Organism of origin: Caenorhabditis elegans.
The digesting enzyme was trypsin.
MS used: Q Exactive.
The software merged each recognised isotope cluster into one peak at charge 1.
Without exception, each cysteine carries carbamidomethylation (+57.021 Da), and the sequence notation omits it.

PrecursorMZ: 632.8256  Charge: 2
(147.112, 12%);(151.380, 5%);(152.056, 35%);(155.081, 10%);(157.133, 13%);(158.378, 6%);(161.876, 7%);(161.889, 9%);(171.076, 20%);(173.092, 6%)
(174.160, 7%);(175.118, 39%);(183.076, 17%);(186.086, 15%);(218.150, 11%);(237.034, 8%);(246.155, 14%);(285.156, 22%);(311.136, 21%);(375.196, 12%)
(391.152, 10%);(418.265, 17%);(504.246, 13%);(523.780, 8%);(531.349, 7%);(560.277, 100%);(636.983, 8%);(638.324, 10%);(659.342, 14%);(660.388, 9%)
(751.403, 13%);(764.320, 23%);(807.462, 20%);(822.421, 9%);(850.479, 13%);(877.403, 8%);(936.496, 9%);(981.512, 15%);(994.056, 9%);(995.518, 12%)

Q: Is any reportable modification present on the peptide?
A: No, there is none to report.

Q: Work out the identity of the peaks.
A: b3-H2O (311.136); y7 (807.462); y4 (418.265); b2-H2O (183.076); y1 (147.112); y2 (218.150); y8 (936.496); y6 (660.388); y9-H2O 2+ (523.780); y5 (531.349); a2 (173.092)

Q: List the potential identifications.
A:
1. EAQEFELSIAK (confidence 99%)

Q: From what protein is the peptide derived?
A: Putative RNA exonuclease pqe-1 (pqe-1, Q10124), residues 1255 to 1265.

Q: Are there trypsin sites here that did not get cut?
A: Missed cleavages: none.

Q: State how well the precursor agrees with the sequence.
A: Since the calculated m/z is 632.8246, the error works out to +1.6 ppm.